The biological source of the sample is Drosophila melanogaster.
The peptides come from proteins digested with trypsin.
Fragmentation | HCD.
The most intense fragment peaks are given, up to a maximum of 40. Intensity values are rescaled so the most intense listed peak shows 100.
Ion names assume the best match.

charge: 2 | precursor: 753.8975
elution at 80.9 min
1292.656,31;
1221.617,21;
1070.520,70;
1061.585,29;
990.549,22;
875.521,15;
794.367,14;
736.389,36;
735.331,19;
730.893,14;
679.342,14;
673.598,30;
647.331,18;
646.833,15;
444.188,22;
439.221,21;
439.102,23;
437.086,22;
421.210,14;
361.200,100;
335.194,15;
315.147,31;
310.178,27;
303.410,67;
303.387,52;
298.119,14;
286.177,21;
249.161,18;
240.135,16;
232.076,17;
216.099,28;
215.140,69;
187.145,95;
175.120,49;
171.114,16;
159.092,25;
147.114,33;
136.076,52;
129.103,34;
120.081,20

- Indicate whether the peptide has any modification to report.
  Yes, the peptide bears carbamidomethylation on C4.

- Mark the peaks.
  y1 (147.11); y3 (335.19); y8 (875.52); y9 (990.55); y10 (1061.59); y11 (1221.62); y12 (1292.66); y12²⁺ (646.83); b2 (215.14); b3 (286.18); y1-H2O (129.10); a2 (187.15); y12²⁺+i (647.33)

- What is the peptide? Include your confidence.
  TLAC(cam)ADALKLDTSK
Confidence: 99%
Competing matches: none

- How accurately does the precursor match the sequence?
  The calculated m/z comes out at 753.8952, for an error of +3.0 ppm.

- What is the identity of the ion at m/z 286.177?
  Ion b3 is the peak at m/z 286.177: the first 3 residues (TLA), charge 1+.